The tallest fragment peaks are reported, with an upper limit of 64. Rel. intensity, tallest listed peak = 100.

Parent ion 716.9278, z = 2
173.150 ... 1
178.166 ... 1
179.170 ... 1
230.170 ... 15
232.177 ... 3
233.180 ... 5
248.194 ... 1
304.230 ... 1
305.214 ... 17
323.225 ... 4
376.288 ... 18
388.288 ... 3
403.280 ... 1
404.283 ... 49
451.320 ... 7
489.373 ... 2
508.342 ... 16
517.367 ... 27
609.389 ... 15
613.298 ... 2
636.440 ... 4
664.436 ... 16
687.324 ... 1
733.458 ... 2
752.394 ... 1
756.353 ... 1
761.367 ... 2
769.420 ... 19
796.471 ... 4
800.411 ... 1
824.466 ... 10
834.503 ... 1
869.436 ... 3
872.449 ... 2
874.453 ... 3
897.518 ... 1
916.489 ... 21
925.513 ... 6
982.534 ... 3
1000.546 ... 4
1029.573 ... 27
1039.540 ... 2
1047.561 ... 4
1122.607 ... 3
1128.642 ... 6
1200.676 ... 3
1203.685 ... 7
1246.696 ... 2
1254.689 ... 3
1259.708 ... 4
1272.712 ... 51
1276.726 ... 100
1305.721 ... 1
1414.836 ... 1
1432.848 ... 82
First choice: (tmtpro)-VLFC(cam)TGK(tmtpro)
ID confidence: 90%
Competing matches: (tmtpro)-VIFC(cam)TGK(tmtpro) (10%)
Leucine and isoleucine cannot be told apart here.
Molecular formula: C53[13C]14H111N11[15N]4O16S; Error: +0.4 ppm; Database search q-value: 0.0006; Precursor neutral mass: 1431.841 Da
Peaks accounted for (best match): tag ion 305.214, a1 376.288, b1 404.283, y1 451.320, a2 489.373, y2 508.342, b2 517.367, y3 609.389, a3 636.440, b3 664.436, y4-NH3 752.394, y4 769.420, a4 796.471, b4 824.466, a5 897.518, y5 916.489, b5 925.513, b6 982.534, y6 1029.573, prec 1432.848

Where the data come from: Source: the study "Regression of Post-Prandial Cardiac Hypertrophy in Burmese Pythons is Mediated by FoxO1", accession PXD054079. The sample derives from Python bivittatus. The sample: material: heart ventricle tissue; mixed: pooled feeding timepoints (TMT multiplex). The proteins had been digested by trypsin. The mass spectrometer was Q Exactive HF-X. Fragment m/z values are singly charged equivalents where a charge could be assigned, and as recorded otherwise.